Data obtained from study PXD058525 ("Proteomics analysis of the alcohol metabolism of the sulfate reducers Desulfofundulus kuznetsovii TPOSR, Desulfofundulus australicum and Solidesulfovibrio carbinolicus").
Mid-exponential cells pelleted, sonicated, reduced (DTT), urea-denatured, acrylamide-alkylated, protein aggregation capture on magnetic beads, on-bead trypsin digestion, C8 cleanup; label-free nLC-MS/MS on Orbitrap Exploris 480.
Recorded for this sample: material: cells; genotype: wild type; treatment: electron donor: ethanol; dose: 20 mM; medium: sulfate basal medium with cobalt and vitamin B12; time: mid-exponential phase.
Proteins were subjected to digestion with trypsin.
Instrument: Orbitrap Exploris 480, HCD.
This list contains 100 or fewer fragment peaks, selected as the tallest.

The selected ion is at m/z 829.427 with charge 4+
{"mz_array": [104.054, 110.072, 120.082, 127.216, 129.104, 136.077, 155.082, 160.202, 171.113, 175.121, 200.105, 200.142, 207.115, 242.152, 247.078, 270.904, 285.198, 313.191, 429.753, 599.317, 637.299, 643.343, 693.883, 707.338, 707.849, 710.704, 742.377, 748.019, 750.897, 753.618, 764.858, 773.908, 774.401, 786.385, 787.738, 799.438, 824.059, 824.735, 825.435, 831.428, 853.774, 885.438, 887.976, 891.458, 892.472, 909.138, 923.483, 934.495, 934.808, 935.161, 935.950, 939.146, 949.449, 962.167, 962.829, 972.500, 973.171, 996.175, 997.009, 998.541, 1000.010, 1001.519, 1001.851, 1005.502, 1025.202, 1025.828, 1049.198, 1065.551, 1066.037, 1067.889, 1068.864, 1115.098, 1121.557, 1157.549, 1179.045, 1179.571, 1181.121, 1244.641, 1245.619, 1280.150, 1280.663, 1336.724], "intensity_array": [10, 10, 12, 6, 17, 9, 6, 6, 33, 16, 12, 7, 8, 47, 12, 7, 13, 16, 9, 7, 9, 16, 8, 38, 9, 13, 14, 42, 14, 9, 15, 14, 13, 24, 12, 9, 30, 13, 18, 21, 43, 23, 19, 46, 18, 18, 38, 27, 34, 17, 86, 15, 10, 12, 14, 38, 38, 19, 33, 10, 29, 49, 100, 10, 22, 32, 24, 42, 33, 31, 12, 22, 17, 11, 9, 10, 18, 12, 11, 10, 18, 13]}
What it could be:
#1 LGAASNELAQMVHFALDSSNLSAEARQNLTR (prob. 0.90)
Modifications: none; Formula: C139H228N44O48S; Source protein: Peptidoglycan-associated lipoprotein (pal, A0A4V0YR22); Protein positions: 56-86; Residues the ladder does not order: Q10-M11, S18-E24, A25-T30
Identified fragments: 104.05 imm. M | 110.07 imm. H | 120.08 imm. F | 171.11 b2 | 175.12 y1 | 200.11 int GAA | 242.15 b3 | 285.20 a4 | 313.19 b4 | 429.75 y7(2+) | 710.70 y19(3+) | 773.91 y14(2+) | 831.43 y15(2+) | 853.77 y23(3+) | 887.98 y16(2+) | 891.46 y24(3+) | 923.48 y17(2+) | 934.50 y25(3+) | 972.50 y26(3+) | 997.01 y18(2+) | 1001.52 y27(3+) | 1001.85 y27(3+) iso1 | 1025.20 y28(3+) | 1065.55 y19(2+) | 1067.89 y30(3+) | 1115.10 y20(2+) | 1244.64 y22(2+) | 1280.15 y23(2+)